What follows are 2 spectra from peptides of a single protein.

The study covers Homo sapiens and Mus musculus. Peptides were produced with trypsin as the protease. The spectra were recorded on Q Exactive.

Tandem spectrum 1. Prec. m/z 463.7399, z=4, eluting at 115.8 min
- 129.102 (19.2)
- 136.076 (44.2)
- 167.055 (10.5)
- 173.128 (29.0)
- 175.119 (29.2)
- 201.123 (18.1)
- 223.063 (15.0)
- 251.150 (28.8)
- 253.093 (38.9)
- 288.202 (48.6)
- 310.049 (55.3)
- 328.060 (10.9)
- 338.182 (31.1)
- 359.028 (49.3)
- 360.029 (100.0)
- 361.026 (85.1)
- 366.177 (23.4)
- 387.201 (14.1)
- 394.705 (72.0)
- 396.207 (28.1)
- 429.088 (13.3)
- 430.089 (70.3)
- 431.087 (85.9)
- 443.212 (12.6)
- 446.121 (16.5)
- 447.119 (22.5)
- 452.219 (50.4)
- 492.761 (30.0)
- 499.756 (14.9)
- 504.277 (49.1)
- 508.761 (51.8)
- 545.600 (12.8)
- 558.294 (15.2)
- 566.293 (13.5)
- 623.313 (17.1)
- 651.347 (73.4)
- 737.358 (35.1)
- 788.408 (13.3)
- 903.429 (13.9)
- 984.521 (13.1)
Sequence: SLHLDGNVLDHFSELR - firm, 99%
Peaks accounted for: 173.128 -> a2, 175.119 -> y1, 201.123 -> b2, 251.150 -> int. LH, 253.093 -> int. DH, 288.202 -> y2, 338.182 -> b3, 366.177 -> int. HLD, 394.705 -> y6 2+, 443.212 -> y7-H2O 2+, 452.219 -> y7 2+, 499.756 -> y8-H2O 2+, 504.277 -> y4, 508.761 -> y8 2+, 558.294 -> y9 2+, 566.293 -> b5, 623.313 -> b6, 651.347 -> y5, 737.358 -> b7, 788.408 -> y6, 903.429 -> y7

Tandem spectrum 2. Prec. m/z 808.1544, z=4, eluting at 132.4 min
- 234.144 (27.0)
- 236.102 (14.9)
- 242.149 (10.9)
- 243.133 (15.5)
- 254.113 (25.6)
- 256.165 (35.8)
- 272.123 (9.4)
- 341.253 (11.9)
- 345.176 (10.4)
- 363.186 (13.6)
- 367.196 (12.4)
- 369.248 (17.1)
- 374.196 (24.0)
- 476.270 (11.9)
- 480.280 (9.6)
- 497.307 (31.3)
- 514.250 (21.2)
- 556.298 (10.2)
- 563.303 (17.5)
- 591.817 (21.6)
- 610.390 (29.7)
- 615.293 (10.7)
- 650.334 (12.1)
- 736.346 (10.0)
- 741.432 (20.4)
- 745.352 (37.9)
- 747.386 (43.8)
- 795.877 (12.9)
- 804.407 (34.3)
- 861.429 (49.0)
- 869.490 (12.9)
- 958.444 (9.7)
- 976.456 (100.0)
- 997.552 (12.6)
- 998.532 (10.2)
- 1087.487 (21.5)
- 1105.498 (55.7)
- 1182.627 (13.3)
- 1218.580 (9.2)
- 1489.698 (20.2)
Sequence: LAALQLMQQNASQLETPSSLEN[Deamidated]GGPSSLESK - firm, 99%
Peaks accounted for: 234.144 -> y2, 242.149 -> int. LQ, 243.133 -> int. LE, 254.113 -> int. PSS-H2O, 256.165 -> b3, 272.123 -> int. PSS, 341.253 -> a4, 345.176 -> y3-H2O, 363.186 -> y3, 369.248 -> b4, 374.196 -> y7 2+, 476.270 -> y4, 480.280 -> b5-NH3, 497.307 -> b5, 514.250 -> int. PSSLE, 563.303 -> y5, 610.390 -> b6, 650.334 -> y6, 736.346 -> y15-H2O 2+, 741.432 -> b7, 745.352 -> y15 2+, 747.386 -> y7, 795.877 -> y16 2+, 804.407 -> y8, 861.429 -> y9, 869.490 -> b8, 958.444 -> y10-H2O, 976.456 -> y10, 997.552 -> b9, 1087.487 -> y11-H2O, 1105.498 -> y11, 1182.627 -> b11, 1218.580 -> y12, 1489.698 -> y15

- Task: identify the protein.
  Clustered mitochondria protein homolog (CLUH, O75153, Homo sapiens).

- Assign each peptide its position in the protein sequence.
  SLHLDGNVLDHFSELR (90-105), LAALQLMQQNASQLETPSSLENGGPSSLESK (623-653).

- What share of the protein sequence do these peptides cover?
  They cover 47 of 1309 residues (4%).